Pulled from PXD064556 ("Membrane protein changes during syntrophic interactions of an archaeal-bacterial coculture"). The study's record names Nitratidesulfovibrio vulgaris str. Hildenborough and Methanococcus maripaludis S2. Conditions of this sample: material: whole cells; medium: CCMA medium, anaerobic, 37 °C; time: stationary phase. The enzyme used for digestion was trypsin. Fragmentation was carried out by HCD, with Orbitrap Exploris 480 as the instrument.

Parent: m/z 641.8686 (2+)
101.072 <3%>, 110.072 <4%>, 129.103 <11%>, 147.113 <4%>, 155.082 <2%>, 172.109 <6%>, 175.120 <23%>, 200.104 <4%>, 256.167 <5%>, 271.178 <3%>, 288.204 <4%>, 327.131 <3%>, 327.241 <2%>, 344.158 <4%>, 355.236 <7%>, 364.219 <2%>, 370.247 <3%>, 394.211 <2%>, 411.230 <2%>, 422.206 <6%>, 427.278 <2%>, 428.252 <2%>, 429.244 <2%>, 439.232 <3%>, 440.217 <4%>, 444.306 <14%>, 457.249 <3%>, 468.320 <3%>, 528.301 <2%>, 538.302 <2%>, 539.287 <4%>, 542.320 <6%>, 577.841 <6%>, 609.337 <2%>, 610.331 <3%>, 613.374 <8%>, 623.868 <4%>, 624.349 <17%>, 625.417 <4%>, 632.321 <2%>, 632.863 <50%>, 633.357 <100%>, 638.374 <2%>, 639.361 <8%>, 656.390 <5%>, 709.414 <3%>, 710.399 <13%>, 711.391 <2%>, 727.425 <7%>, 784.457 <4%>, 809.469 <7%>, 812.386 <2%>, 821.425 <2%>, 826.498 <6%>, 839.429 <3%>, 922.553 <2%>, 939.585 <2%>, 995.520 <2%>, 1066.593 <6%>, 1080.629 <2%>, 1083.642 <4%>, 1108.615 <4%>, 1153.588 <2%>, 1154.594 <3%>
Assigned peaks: 175.120 = y1 +R; 288.204 = y2 +L; 444.306 = y3 +R; 656.390 = y5 +PD; 727.425 = y6 +A; 364.219 = y6^2; 826.498 = y7 +V; 939.585 = y8 +L; 1083.642 = y10 +GS; 542.320 = y10^2; 577.841 = y11^2 +A; 200.104 = b2 +QA; 344.158 = b4 +GS; 457.249 = b5 +L; 839.429 = b9; 995.520 = b10 +R; 1108.615 = b11 +L; 271.178 = y2-17; 427.278 = y3-17; 638.374 = y5-18; 639.361 = y5-17; 709.414 = y6-18; 710.399 = y6-17; 809.469 = y7-17; 922.553 = y8-17; 327.131 = b4-17; 439.232 = b5-18; 440.217 = b5-17; 538.302 = b6-18; 539.287 = b6-17; 609.337 = b7-18; 610.331 = b7-17; 821.425 = b9-18; 101.072 = a1; 172.109 = a2; 1080.629 = a11; 632.863 = precursor-18^2; 633.357 = precursor-17^2
Match: QAGSLVAPDRLR
Match probability: 99%
Precursor mass error: +5.7 ppm | From protein: Alanine--tRNA ligase (alaS, P61700) | Location: 590-601 | Observed mass: 1281.723 Da | Order not fixed by the main ion series: G3-S4, P8-D9